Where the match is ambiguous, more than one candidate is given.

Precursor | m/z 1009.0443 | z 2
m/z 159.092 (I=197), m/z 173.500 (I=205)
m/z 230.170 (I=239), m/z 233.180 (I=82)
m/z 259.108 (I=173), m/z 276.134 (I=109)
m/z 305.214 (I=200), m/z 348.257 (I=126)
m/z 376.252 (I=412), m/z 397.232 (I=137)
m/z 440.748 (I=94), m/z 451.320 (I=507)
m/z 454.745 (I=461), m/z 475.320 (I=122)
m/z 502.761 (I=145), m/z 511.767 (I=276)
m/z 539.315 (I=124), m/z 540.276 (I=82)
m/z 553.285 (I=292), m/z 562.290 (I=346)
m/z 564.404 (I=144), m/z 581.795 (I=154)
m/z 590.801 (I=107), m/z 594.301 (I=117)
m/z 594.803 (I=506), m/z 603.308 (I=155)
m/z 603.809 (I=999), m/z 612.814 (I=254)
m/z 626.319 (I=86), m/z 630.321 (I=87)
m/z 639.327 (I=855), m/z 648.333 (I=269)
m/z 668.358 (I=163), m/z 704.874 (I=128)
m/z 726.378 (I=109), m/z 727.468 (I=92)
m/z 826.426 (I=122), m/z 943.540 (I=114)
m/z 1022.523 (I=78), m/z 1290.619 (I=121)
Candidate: [+304.2071]-AYEGTTFSEYLK[+304.2071]
Match probability: 0.99
Not ruled out: none close
Modified residues: a TMTpro tag on the N-terminus and a TMTpro tag on K12
Elemental formula: C81[13C]14H143N15[15N]4O28
Monoisotopic mass: 2016.0701 Da
Backbone bonds with an ion: 8 of 11
From protein: Rab proteins geranylgeranyltransferase component A 1 (Chm, P37727)
Location: 311-322
Taxon: Rattus norvegicus
Fragment assignments:
451.32	y1
376.25	b1
305.21	cleaved tag
668.36	b3
564.40	y2
348.26	a1
539.32	b2
826.43	b5
1290.62	b9
943.54	y5
727.47	y3

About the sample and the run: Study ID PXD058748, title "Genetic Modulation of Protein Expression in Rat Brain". The sample material stems from Rattus norvegicus. Proteins were digested with trypsin. Acquired on Orbitrap Fusion with HCD.